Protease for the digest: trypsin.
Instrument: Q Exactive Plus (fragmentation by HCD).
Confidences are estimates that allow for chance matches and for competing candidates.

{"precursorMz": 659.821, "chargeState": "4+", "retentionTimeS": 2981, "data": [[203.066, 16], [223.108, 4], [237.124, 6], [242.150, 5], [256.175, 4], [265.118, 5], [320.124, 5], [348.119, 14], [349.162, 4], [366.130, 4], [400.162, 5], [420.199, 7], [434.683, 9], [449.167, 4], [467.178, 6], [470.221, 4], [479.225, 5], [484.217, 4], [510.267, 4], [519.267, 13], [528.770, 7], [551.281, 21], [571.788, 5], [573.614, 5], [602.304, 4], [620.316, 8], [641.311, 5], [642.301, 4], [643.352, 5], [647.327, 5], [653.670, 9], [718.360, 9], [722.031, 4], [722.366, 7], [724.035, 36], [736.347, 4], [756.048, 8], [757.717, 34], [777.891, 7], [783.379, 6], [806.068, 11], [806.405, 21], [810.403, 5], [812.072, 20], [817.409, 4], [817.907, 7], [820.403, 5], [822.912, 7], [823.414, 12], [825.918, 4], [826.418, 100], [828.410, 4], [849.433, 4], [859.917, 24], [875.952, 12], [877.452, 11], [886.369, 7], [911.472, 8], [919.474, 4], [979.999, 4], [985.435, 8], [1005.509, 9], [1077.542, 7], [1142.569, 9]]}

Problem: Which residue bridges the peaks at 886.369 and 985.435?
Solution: The observed gap, 99.066, agrees with the residue mass of valine (V), 99.068.

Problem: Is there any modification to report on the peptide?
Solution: Yes, it is modified: a heavy SILAC label on K24.

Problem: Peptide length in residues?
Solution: Length: 24 residues.

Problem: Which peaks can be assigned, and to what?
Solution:
m/z 256.175: y2 +TK[+8.0142]
m/z 643.352: y6
m/z 877.452: y8 +AY
m/z 1005.509: y9 +Q
m/z 1142.569: y10 +H
m/z 571.788: y10^2
m/z 777.891: y14^2
m/z 826.418: y15^2 +P
m/z 551.281: y15^3
m/z 875.952: y16^2 +V
m/z 911.472: y17^2 +A
m/z 979.999: y18^2 +H
m/z 653.670: y18^3
m/z 724.035: y20^3 +PN
m/z 757.717: y21^3 +T
m/z 812.072: y22^3 +Y
m/z 203.066: b2 +DS
m/z 366.130: b3 +Y
m/z 467.178: b4 +T
m/z 886.369: b8
m/z 985.435: b9 +V
m/z 817.409: y15-H2O^2
m/z 817.907: y15-NH3^2
m/z 348.119: b3-H2O
m/z 449.167: b4-H2O
m/z 434.683: b8-H2O^2
m/z 484.217: b9-H2O^2
m/z 237.124: internal-YT-CO
m/z 265.118: internal-YT
m/z 349.162: internal-PNH
m/z 420.199: internal-PNHA
m/z 510.267: internal-PGQQV
m/z 519.267: internal-PNHAV
m/z 647.327: internal-PGQQVH

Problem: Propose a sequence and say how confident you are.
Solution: DSYTPNHAVPGQQVHQAYTSQATK[+8.0142] - confident

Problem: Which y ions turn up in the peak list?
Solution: y2, y6, y8, y9, y10, y14, y15, y16, y17, y18, y20, y21 and y22.

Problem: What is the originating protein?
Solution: Paxillin (Pax, Q9BPQ9), residues 229 to 252; number of other genes with the same peptide: 1.

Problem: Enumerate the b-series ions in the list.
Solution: b2, b3, b4, b8 and b9.

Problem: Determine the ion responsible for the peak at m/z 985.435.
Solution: The peak at m/z 985.435 is assigned to b9, which represents the first 9 residues (DSYTPNHAV), charge 1+.